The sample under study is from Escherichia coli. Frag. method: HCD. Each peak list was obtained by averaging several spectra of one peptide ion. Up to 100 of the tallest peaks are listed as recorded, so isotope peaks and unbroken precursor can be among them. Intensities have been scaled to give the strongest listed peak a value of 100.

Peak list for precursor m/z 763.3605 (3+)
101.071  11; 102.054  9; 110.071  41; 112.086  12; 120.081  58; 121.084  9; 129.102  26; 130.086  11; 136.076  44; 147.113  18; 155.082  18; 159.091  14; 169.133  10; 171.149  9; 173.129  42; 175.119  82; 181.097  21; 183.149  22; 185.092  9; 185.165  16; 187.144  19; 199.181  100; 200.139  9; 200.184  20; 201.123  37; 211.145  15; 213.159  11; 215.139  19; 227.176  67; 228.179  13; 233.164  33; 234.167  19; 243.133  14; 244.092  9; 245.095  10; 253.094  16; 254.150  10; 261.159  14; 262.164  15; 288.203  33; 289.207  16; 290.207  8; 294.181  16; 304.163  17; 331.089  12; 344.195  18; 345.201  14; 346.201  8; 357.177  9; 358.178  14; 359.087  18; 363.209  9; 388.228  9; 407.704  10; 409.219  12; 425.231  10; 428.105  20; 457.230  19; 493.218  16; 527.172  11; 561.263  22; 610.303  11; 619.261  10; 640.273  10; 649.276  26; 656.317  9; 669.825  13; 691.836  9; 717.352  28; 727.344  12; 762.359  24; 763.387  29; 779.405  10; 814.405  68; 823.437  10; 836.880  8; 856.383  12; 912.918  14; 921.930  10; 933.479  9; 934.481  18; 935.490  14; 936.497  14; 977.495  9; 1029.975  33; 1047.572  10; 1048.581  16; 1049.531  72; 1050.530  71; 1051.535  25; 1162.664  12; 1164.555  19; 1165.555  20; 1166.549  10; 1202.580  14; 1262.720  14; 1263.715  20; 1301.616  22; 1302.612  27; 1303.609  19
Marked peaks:
ion	m/z
imm. E	102.054
imm. R-NH3	112.086
imm. F	120.081
imm. F 13C	121.084
imm. Y	136.076
y1	175.119
b2-CH4SO	181.097
b2	245.095
PGV internal	254.150
b3-CH4SO	294.181
y2	304.163
VGAE internal	357.177
b3	358.178
y8²⁺	407.704
y5	561.263
y7	717.352
y8	814.405
b10-H2O	1165.555
b10-H2O 13C	1166.549
y12	1202.580
Leading candidate: M[Oxidation]PIITFIDTPGAYPGVGAEER + a potassium ion in place of a proton (+37.956 Da) (site open) [good]
Source protein: Acetyl-coenzyme A carboxylase carboxyl transferase subunit alpha (accA, P0ABD5); Position in protein: 155-175